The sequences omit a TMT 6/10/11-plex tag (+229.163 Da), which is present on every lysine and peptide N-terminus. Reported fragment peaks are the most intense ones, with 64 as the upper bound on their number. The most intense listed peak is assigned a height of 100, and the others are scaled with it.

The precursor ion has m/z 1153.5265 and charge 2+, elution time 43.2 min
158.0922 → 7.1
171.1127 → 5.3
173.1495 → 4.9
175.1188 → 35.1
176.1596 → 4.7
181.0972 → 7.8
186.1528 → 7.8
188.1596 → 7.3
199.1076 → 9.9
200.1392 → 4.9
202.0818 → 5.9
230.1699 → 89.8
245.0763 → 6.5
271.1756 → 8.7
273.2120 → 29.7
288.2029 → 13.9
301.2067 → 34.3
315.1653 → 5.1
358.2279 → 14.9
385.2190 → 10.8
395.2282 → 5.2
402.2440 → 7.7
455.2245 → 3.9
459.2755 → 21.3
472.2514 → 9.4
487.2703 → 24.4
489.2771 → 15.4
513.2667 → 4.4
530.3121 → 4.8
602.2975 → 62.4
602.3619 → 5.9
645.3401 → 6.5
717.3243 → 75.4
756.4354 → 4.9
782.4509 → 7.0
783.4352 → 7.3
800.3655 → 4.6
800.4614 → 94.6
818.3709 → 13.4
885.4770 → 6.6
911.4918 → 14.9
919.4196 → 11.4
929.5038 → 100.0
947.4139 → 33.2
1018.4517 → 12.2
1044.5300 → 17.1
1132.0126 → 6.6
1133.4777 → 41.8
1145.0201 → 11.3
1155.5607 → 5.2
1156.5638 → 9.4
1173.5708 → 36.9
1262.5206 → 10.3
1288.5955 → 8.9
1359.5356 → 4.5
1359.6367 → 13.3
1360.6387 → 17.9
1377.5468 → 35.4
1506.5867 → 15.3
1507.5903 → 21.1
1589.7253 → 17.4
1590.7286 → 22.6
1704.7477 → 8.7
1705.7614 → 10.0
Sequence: AGEDDTEADEDEPTISNLR, probability 0.99
PTMs: only the fixed ones
Formula: C90[13C]4H149N24[15N]O42
Precursor error: -0.5 ppm
Explained intensity: 93%
Bond coverage: 17 of 18
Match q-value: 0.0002
Source protein: Synapse-associated protein of 47 kDa (Sap47, Q960T2)
Location: 511-529
Protein's organism: Drosophila melanogaster
Fragment matches:
158.0922 → 7.1 (y1-NH3)
171.1127 → 5.3 (int. PT-CO)
173.1495 → 4.9 (?)
175.1188 → 35.1 (y1)
176.1596 → 4.7 (?)
181.0972 → 7.8 (int. PT-H2O)
186.1528 → 7.8 (?)
188.1596 → 7.3 (?)
199.1076 → 9.9 (int. PT)
200.1392 → 4.9 (?)
202.0818 → 5.9 (int. SN)
230.1699 → 89.8 (tag ion)
245.0763 → 6.5 (int. ED)
271.1756 → 8.7 (y2-NH3)
273.2120 → 29.7 (a1)
288.2029 → 13.9 (y2)
301.2067 → 34.3 (b1)
315.1653 → 5.1 (int. ISN)
358.2279 → 14.9 (b2)
385.2190 → 10.8 (y3-NH3)
395.2282 → 5.2 (?)
402.2440 → 7.7 (y3)
455.2245 → 3.9 (?)
459.2755 → 21.3 (a3)
472.2514 → 9.4 (y4-NH3)
487.2703 → 24.4 (b3)
489.2771 → 15.4 (y4)
513.2667 → 4.4 (int. PTISN)
530.3121 → 4.8 (?)
602.2975 → 62.4 (b4)
602.3619 → 5.9 (y5)
645.3401 → 6.5 (?)
717.3243 → 75.4 (b5)
756.4354 → 4.9 (?)
782.4509 → 7.0 (y7-H2O)
783.4352 → 7.3 (y7-NH3)
800.3655 → 4.6 (b6-H2O)
800.4614 → 94.6 (y7)
818.3709 → 13.4 (b6)
885.4770 → 6.6 (?)
911.4918 → 14.9 (y8-H2O)
919.4196 → 11.4 (a7)
929.5038 → 100.0 (y8)
947.4139 → 33.2 (b7)
1018.4517 → 12.2 (b8)
1044.5300 → 17.1 (y9)
1132.0126 → 6.6 (?)
1133.4777 → 41.8 (b9)
1145.0201 → 11.3 (p-NH3++)
1155.5607 → 5.2 (y10-H2O)
1156.5638 → 9.4 (?)
1173.5708 → 36.9 (y10)
1262.5206 → 10.3 (b10)
1288.5955 → 8.9 (y11)
1359.5356 → 4.5 (b11-H2O)
1359.6367 → 13.3 (y12)
1360.6387 → 17.9 (y12 iso1)
1377.5468 → 35.4 (b11)
1506.5867 → 15.3 (b12)
1507.5903 → 21.1 (b12 iso1)
1589.7253 → 17.4 (y14)
1590.7286 → 22.6 (y14 iso1)
1704.7477 → 8.7 (y15)
1705.7614 → 10.0 (y15 iso1)

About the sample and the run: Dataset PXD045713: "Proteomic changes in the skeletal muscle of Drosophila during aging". The analysed material came from Drosophila melanogaster. Sample details: run type: fraction series; strain: w1118; material: thorax (skeletal muscle), male; mixed conditions: age 1 week and 8 weeks; fraction: 10. Digestion: trypsin. Tandem mass spectra were obtained on Orbitrap Fusion by means of HCD fragmentation.